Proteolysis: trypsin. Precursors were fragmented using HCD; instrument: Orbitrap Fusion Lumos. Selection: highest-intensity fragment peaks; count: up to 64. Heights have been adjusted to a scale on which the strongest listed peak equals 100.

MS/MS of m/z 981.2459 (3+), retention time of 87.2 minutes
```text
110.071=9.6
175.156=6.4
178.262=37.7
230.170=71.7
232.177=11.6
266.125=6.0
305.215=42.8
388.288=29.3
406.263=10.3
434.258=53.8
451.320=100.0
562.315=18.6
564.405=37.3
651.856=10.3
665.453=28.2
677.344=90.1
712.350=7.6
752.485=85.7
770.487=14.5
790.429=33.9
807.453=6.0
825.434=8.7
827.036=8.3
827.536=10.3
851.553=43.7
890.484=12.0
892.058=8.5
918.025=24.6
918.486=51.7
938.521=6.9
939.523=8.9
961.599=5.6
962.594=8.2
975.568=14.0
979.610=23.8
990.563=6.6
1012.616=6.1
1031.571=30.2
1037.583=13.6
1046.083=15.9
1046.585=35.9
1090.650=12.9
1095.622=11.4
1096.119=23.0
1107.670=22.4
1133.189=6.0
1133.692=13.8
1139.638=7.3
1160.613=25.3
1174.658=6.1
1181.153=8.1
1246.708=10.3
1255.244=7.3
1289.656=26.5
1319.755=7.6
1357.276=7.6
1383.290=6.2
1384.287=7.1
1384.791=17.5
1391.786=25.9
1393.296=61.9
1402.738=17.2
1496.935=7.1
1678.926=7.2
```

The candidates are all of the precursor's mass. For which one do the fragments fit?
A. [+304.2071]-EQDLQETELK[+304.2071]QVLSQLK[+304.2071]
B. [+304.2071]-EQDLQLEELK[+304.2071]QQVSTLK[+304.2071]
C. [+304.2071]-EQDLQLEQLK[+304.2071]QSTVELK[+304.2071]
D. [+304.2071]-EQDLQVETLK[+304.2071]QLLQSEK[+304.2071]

B ([+304.2071]-EQDLQLEELK[+304.2071]QQVSTLK[+304.2071]).

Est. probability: 90%
Ions assigned:
451.320	y1
564.405	y2
665.453	y3
752.485	y4
851.553	y5
979.610	y6
1107.670	y7
770.487	y8 2+
827.036	y9 2+
1012.616	y12 2+
1133.189	y14 2+
434.258	b1
562.315	b2
677.344	b3
790.429	b4
918.486	b5
1031.571	b6
1160.613	b7
1289.656	b8
1402.738	b9
918.025	b10 2+
1046.083	b12 2+
1095.622	b13 2+
961.599	y6-H2O
962.594	y6-NH3
1090.650	y7-NH3
1181.153	b15-NH3 2+
406.263	a1
975.568	p-NH3 3+
305.215	tag ion
827.536	y9 2+ iso1
1046.585	b12 2+ iso1
1096.119	b13 2+ iso1
1133.692	y14 2+ iso1
Probably mixed in: [+304.2071]-EYDLIVHQLATYPDVNNSIK[+304.2071]/3 at m/z 980.87, with b3 712.350, b4 825.434, b5 938.521, b6 1037.583